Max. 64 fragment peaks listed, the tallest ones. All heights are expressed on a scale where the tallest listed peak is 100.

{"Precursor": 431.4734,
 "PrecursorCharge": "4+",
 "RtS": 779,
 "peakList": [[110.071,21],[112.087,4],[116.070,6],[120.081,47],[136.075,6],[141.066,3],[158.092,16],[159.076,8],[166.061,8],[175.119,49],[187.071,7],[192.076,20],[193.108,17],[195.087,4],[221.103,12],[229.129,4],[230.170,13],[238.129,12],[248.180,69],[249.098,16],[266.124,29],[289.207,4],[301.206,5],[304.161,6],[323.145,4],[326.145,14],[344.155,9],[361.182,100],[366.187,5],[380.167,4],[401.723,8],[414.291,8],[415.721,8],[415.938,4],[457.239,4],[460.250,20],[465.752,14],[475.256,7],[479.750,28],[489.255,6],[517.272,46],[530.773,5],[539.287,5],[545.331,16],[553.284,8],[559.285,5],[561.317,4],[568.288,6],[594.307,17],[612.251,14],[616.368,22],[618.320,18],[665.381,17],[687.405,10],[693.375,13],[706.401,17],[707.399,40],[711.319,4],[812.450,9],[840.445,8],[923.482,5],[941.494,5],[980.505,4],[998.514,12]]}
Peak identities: 175.12 [y(1)]; 304.16 [y(2)]; 361.18 [y(3)]; 460.25 [y(4)]; 517.27 [y(5)]; 618.32 [y(6)]; 301.21 [b(1)]; 479.75 [b(7)^2]; 553.28 [b(8)^2]; 158.09 [y(1)-NH3]; 344.16 [y(3)-NH3]; 141.07 [TG-H2O internal]; 159.08 [TG internal]; 187.07 [GE internal]; 110.07 [H immonium]; 112.09 [R-NH3 immonium]; 120.08 [F immonium]; 136.08 [Y immonium]; 230.17 [cleaved tag]
Best candidate: [+229.1629]-AH[+57.0215]GGYSVFTGVGER
Confidence: likely, 65%
Neutral mass: 1721.864 Da

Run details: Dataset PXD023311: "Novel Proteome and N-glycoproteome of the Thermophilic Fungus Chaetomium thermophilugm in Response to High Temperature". Species: Thermochaetoides thermophila. Sample conditions: strain: CGMCC 3.17990; material: mycelium; medium: CCM medium; time: 3 days growth; temperature: 30, 50 and 55 °C mixed in one TMT set; fraction: 10. enzyme=trypsin. The instrument was Q Exactive Plus, and the fragmentation method was HCD.